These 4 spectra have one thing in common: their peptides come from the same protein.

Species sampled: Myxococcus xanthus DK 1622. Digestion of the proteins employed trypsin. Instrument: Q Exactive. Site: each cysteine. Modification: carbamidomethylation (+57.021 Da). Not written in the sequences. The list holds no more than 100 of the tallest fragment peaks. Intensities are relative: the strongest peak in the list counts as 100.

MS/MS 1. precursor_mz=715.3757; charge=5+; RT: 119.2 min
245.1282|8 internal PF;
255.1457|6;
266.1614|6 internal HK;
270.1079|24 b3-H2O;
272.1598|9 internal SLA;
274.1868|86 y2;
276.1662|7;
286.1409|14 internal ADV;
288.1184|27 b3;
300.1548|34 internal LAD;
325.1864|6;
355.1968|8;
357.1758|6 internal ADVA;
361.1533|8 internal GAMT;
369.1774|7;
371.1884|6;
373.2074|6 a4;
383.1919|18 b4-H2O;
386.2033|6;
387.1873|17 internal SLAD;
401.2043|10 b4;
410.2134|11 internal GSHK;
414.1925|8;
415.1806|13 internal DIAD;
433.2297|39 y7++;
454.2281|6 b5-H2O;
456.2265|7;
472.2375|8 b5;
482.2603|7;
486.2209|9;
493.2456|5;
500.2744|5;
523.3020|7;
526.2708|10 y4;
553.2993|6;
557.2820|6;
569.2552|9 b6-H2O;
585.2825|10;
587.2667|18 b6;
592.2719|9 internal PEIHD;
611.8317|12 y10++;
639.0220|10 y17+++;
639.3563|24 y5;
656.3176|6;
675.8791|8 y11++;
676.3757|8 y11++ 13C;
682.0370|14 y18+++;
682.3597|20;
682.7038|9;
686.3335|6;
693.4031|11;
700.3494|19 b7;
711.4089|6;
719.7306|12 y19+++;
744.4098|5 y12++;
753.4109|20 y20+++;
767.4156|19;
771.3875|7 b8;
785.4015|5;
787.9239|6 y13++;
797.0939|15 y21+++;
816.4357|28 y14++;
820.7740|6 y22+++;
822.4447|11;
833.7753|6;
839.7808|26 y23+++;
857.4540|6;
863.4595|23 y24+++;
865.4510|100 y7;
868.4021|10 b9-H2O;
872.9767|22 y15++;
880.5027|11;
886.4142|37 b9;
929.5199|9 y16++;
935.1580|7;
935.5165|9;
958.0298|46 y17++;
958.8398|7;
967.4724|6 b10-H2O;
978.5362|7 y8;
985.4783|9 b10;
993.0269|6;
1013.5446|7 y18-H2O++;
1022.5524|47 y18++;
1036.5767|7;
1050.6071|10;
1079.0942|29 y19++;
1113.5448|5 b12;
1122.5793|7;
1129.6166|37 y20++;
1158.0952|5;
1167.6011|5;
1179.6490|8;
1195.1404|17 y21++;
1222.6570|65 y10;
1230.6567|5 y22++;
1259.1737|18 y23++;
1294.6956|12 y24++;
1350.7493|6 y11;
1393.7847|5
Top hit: AESLADIADVAGAMTLEGLLGSHKPFIPEIHDVR - secure, 99%

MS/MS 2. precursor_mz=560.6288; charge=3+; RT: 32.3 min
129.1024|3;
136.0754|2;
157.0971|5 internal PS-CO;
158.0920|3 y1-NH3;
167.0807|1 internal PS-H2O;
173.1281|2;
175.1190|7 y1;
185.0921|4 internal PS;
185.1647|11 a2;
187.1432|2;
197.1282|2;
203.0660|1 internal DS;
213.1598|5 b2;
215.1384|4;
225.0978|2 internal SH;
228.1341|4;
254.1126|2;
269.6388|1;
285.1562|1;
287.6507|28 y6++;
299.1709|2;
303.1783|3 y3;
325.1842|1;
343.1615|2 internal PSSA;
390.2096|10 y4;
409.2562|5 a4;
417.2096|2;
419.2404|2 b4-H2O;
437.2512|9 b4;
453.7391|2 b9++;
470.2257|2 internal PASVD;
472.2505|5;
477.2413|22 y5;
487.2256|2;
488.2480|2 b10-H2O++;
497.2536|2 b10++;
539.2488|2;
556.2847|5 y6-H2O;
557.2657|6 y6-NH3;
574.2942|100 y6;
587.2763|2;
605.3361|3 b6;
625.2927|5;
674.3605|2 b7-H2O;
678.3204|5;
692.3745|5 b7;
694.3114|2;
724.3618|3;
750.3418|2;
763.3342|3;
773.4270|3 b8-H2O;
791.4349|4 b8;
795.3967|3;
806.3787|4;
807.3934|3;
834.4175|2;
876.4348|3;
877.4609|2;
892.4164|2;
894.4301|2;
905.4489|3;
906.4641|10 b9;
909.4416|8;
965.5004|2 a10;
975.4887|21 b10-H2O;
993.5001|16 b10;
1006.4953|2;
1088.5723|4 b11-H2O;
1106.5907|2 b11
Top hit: VLSHPASVDSIPSSAGR - secure, 99%
Further peaks fit a co-eluting peptide: IVNAVSAYER, charge 2, m/z 561.30; its peaks: y5 625.2927, y6 724.3618, y7 795.3967, y8 909.4416

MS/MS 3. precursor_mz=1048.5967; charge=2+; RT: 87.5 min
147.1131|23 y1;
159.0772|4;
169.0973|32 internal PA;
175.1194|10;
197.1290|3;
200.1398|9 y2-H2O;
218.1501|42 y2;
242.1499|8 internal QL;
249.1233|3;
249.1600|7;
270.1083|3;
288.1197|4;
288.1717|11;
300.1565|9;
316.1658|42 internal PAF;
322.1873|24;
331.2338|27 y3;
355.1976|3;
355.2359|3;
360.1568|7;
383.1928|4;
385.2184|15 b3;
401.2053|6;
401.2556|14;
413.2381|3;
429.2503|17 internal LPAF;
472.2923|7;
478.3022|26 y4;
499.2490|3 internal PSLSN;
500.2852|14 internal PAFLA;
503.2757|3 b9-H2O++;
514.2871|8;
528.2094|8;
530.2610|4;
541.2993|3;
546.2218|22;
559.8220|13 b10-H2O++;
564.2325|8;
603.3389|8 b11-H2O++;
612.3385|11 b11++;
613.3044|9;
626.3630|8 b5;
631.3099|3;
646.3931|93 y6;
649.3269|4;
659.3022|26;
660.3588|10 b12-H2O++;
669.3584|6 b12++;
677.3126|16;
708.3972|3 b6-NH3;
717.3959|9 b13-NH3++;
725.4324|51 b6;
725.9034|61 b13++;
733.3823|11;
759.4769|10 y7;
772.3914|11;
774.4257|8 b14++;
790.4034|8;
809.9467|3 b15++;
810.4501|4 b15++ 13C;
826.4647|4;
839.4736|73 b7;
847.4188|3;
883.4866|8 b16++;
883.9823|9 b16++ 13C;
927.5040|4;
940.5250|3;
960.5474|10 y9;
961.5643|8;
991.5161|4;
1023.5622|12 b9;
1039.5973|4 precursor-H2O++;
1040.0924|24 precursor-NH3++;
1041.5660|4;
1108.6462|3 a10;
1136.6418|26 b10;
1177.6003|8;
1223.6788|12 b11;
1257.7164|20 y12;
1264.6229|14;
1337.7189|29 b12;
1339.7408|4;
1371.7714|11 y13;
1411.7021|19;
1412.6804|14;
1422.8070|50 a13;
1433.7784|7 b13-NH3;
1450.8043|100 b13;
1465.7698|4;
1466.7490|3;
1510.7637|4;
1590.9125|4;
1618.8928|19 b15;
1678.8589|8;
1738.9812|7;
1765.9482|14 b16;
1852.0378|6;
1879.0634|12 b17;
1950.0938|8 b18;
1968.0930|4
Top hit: RVEQLVNPSLSNLPAFLAK - secure, 99%

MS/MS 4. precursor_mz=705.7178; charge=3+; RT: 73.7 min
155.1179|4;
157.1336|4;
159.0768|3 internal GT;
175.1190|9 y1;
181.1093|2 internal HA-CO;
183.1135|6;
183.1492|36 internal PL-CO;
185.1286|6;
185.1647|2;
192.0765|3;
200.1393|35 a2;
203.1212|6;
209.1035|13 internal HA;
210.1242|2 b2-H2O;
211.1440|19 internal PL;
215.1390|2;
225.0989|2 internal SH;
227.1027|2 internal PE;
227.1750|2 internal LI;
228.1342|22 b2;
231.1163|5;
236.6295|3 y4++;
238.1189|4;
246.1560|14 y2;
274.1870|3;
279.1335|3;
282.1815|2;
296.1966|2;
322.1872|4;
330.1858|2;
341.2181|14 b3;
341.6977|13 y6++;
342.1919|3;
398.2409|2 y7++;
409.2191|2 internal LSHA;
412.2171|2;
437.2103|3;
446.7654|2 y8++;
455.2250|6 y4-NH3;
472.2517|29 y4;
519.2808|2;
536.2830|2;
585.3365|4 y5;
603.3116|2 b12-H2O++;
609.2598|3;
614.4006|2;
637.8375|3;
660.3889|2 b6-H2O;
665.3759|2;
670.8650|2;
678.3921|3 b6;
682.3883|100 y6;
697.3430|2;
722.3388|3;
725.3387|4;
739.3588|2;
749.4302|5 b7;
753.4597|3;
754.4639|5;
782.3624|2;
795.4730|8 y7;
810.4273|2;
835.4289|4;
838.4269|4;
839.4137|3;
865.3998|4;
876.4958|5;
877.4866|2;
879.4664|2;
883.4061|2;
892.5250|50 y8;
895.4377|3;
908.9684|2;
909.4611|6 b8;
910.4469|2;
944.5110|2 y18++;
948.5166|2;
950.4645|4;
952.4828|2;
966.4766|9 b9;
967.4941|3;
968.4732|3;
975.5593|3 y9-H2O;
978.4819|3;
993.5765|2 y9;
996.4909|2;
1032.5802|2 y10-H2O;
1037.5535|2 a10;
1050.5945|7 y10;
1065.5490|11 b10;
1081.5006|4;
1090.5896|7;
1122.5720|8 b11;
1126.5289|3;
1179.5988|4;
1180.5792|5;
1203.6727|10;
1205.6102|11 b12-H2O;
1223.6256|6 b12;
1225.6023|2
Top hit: NLILSHACGVGTPLPLPEAR - secure, 99%

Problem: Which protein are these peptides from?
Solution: Histidine ammonia-lyase (hutH, Q1D6R1).

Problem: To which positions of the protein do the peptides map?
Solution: NLILSHACGVGTPLPLPEAR (81-100), AESLADIADVAGAMTLEGLLGSHKPFIPEIHDVR (214-247), RVEQLVNPSLSNLPAFLAK (357-375), VLSHPASVDSIPSSAGR (399-415).

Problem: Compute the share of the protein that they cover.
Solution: Coverage: 90 of 508 residues, 18%.